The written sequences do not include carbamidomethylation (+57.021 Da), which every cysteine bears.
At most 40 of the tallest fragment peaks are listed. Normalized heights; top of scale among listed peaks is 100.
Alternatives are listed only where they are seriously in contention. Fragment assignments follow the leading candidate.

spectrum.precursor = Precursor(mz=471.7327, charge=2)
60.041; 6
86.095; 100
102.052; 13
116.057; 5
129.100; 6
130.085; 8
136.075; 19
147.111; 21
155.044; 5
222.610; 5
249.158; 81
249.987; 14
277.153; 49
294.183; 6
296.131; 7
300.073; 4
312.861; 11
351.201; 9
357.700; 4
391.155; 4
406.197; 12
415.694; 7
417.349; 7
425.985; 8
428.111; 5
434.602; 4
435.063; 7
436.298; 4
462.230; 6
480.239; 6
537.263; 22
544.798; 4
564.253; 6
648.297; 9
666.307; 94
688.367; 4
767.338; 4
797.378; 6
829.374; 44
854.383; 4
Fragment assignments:
147.111 → y1 +K
294.183 → y2 +F
351.201 → y3 +G
480.239 → y4 +E
537.263 → y5 +G
666.307 → y6 +E
829.374 → y7 +Y
277.153 → b2 +IY
406.197 → b3 +E
129.100 → y1-H2O
130.085 → y1-NH3
462.230 → y4-H2O
648.297 → y6-H2O
249.158 → a2
86.095 → imm L/I
136.075 → imm Y
Likeliest peptide: IYEGEGFK [very high]
Modified residues: none
Precursor error: +1.5 ppm
Matched intensity: 77%
Bonds covered: 7 of 7
Protein: 2,3-bisphosphoglycerate-independent phosphoglycerate mutase (L484_022764, W9SCE4)
Position in protein: 110-117
Observed mass: 941.451 Da
Order not fixed by the main ion series: none

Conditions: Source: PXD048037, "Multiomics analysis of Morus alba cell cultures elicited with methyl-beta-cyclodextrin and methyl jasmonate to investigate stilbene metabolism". Sample organism: Morus alba. The sample: material: suspension culture cells; extract: total protein, phenol extraction, tryptic digest; time: 24 h. The peptides come from proteins digested with trypsin. Instrument used: 6550 iFunnel Q-TOF LC/MS. Fragmentation used: CID.